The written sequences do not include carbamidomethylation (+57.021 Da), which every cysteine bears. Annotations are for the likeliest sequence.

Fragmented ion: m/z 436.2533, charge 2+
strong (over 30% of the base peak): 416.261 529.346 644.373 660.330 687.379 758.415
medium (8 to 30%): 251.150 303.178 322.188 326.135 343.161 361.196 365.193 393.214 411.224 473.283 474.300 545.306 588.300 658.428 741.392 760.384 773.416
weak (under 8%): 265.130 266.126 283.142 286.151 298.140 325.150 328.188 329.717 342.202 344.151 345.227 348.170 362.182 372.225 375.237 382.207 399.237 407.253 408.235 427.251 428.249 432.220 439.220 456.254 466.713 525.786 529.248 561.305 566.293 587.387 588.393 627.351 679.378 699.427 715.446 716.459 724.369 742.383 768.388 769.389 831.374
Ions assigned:
y6	758.415
y5	644.373
y3	416.261
y4	529.346
b3	343.161
y2	303.178
y6-NH3	741.392
b3-NH3	326.135
y2-NH3	286.151
y5-NH3	627.351
y3-NH3	399.237
b6-H2O	679.378
b4-NH3	439.220
parent-H2O(2+)	427.251
internal-DIL	342.202
b3-H2O	325.150
Candidates, best first:
1. LNDILQR [0.99]
Calculated monoisotopic mass: 870.4923 Da
Error: -0.3 ppm
Matched intensity: 51%
Cleavages seen: 5 of 6
Protein's organism: Myxococcus xanthus
Precursor neutral mass: 870.492 Da
Order not fixed by the main ion series: Q6-R7
Probably mixed in: GPQIVLSR [z=2] - b3 283.142, y3 375.237, y4 474.300, y5 587.387, y6 715.446

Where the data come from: Derived from Myxococcus xanthus DK 1622. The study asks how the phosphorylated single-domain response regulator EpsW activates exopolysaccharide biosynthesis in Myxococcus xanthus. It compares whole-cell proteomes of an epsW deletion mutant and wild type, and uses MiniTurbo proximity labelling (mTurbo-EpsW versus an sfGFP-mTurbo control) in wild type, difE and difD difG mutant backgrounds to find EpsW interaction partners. Conditions of this sample: strain: DK1622 background; material: cells. Cleaved with trypsin. Fragmentation was carried out by HCD, with Orbitrap Exploris 480 as the instrument.